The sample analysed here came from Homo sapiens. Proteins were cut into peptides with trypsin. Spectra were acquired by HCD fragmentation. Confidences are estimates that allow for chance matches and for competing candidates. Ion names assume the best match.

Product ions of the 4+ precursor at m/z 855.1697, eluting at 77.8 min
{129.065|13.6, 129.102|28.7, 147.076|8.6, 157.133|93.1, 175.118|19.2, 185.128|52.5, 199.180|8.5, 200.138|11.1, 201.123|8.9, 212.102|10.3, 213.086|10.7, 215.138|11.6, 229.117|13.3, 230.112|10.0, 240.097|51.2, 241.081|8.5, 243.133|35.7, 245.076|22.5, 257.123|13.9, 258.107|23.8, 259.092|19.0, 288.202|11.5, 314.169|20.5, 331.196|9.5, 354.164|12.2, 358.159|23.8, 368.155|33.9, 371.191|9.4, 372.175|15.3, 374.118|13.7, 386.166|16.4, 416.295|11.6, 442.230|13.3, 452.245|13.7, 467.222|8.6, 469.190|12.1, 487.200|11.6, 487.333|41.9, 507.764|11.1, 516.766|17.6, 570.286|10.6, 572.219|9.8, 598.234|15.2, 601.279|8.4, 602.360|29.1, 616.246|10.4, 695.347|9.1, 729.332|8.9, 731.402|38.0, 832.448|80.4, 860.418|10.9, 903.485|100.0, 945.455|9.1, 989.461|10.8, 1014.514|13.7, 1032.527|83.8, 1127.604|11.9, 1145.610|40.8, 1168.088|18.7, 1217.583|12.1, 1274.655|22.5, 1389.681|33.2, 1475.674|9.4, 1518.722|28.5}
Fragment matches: a2 157.133 | y1 175.118 | b2 185.128 | y3-NH3++ 200.138 | int(VE-CO) 201.123 | int(TQ-H2O) 212.102 | int(LE-CO) 215.138 | int(VE) 229.117 | int(TQ) 230.112 | int(EQ-H2O) 240.097 | int(EE-H2O) 241.081 | int(LE) 243.133 | int(ED) 245.076 | int(QQ) 257.123 | int(EQ) 258.107 | int(EE) 259.092 | y2 288.202 | b3 314.169 | int(LEE-H2O) 354.164 | int(VEE) 358.159 | int(EQQ-H2O) 368.155 | int(LEQ) 371.191 | int(LEE) 372.175 | int(EDE) 374.118 | int(EQQ) 386.166 | y3 416.295 | b4 442.230 | y8++ 452.245 | int(ELED) 487.200 | y4 487.333 | y9-H2O++ 507.764 | y9++ 516.766 | b5 570.286 | y5 602.360 | y12++ 695.347 | y6 731.402 | y7 832.448 | y8 903.485 | y16++ 945.455 | y9-H2O 1014.514 | y9 1032.527 | y10-H2O 1127.604 | y10 1145.610 | y11 1274.655 | y12 1389.681 | y13 1518.722
Peptide call: ALEQQVEEMKTQLEELEDELQ(deam)ATEDAKLR 0.99
Modifications: deamidation on Q21 | Elemental formula: C143H237N37O57S | Calculated mass: 3416.6505 Da | Matched intensity: 85% | From protein: Myosin-9 (MYH9, P35579) | Taxon: Homo sapiens | Precursor neutral mass: 3416.650 Da | Order not fixed by the main ion series: A1-L2, V6-L13, E14-L16